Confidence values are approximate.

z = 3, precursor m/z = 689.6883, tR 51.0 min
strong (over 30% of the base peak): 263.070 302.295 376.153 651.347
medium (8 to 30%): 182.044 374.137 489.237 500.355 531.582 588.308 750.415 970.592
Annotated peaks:
* 651.347 = y6
* 750.415 = y7 +V
* 263.070 = b2 +DM(+15.99)
* 376.153 = b3 +I
* 489.237 = b4 +I
* 588.308 = b5 +V
* 374.137 = internal-PEM(+15.99)
Possible identities: {"DM(+15.99)IIVPEM(+15.99)IGSVVGIYNGK": "90%"}
Modified residues: oxidation on M2 and oxidation on M8; Formula: C91H151N21O29S2; Precursor error: +0.1 ppm; Explained intensity: 53%; Cleavages seen: 6 of 18; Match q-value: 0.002

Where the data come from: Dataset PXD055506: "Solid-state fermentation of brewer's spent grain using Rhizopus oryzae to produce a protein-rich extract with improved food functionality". The study's record names Hordeum vulgare and Rhizopus arrhizus. The sample: treatment: solid-state fermentation with Rhizopus oryzae; material: brewer's spent grain. Proteins were subjected to digestion with trypsin. MS2 spectra: HCD, acquired on Q Exactive HF.